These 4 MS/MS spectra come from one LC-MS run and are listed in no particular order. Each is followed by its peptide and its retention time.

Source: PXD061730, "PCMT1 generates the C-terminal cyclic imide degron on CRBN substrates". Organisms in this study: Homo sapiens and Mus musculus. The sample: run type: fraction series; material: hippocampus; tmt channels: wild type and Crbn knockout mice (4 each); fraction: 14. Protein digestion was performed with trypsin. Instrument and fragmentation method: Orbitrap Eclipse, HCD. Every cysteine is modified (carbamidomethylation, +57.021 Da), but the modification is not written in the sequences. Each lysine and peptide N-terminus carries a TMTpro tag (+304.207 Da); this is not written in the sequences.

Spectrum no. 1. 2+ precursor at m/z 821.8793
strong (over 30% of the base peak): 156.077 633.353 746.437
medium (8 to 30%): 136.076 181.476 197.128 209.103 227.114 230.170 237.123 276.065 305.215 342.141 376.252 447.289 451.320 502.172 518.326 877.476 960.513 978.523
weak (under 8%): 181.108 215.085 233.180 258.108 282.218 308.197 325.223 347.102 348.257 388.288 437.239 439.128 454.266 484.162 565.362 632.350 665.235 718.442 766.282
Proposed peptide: AAADLMTYCDAH (very strong)
Fragment assignments: 136.08 [imm(Y)]; 156.08 [y1]; 209.10 [y2-H2O]; 227.11 [y2]; 258.11 [int. AAD]; 276.07 [int. CD]; 305.22 [intact tag]; 342.14 [y3]; 347.10 [int. CDA]; 348.26 [a1]; 376.25 [b1]; 439.13 [int. YCD]; 447.29 [b2]; 484.16 [y4-H2O]; 502.17 [y4]; 518.33 [b3]; 633.35 [b4]; 665.24 [y5]; 718.44 [a5]; 746.44 [b5]; 766.28 [y6]; 877.48 [b6]; 960.51 [b7-H2O]; 978.52 [b7]
tR = 93.8 min

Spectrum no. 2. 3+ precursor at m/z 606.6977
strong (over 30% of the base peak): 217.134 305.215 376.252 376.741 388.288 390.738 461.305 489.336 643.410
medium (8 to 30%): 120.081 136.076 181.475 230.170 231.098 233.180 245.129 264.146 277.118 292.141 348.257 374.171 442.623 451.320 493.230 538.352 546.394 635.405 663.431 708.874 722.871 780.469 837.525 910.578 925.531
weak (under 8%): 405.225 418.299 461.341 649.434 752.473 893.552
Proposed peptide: ALPGHLKPFET (very strong)
Fragment assignments: 120.08 [imm(F)]; 217.13 [int. PF-CO]; 231.10 [y2-H2O]; 245.13 [int. PF]; 277.12 [int. FE]; 292.14 [int. PGH]; 305.22 [intact tag]; 348.26 [a1]; 374.17 [int. PFE]; 376.25 [b1]; 390.74 [b5++]; 405.23 [int. LPGH]; 461.34 [a2]; 489.34 [b2]; 493.23 [y4]; 546.39 [int. LK]; 643.41 [b4]; 663.43 [b7++]; 752.47 [a5]; 780.47 [b5]; 837.53 [int. PGHLK]; 893.55 [b6]; 925.53 [y5]
tR = 112.7 min

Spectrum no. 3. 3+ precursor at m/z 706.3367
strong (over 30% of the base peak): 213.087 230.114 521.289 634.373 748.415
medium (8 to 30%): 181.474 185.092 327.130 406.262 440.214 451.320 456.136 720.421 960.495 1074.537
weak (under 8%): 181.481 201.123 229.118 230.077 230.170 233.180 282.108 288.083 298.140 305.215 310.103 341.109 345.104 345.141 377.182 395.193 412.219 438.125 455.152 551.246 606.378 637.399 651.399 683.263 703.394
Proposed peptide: TDLNPDNLQGGDDLDPN (very strong)
Fragment assignments: 201.12 [int. DL-CO]; 213.09 [y2-NH3]; 229.12 [int. DL]; 230.08 [int. DN]; 230.11 [y2]; 288.08 [int. GDD]; 305.22 [intact tag]; 327.13 [y3-H2O]; 345.10 [int. GGDD]; 345.14 [y3]; 406.26 [b1]; 440.21 [y4-H2O]; 521.29 [b2]; 606.38 [a3]; 634.37 [b3]; 720.42 [a4]; 748.42 [b4]; 960.50 [b6]; 1074.54 [b7]
tR = 98.0 min

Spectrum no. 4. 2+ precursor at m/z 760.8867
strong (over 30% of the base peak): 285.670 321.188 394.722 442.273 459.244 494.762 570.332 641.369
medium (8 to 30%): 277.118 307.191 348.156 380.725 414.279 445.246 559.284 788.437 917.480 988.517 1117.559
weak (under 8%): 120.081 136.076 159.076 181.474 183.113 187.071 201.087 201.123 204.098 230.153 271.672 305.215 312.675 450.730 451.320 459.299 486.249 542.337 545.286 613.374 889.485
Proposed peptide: HQAFEAELSAN (very strong)
Fragment assignments: 120.08 [imm(F)]; 159.08 [int. SA]; 183.11 [int. LS-H2O]; 187.07 [y2-NH3]; 201.09 [int. EA]; 201.12 [int. LS]; 204.10 [y2]; 277.12 [int. FE]; 305.22 [intact tag]; 348.16 [int. AFE]; 414.28 [a1]; 442.27 [b1]; 450.73 [b5-NH3++]; 459.24 [b5++]; 486.25 [b6-NH3++]; 494.76 [b6++]; 542.34 [a2]; 559.28 [b7++]; 570.33 [b2]; 613.37 [a3]; 641.37 [b3]; 788.44 [b4]; 889.49 [a5]; 917.48 [b5]; 988.52 [b6]; 1117.56 [b7]
tR = 80.6 min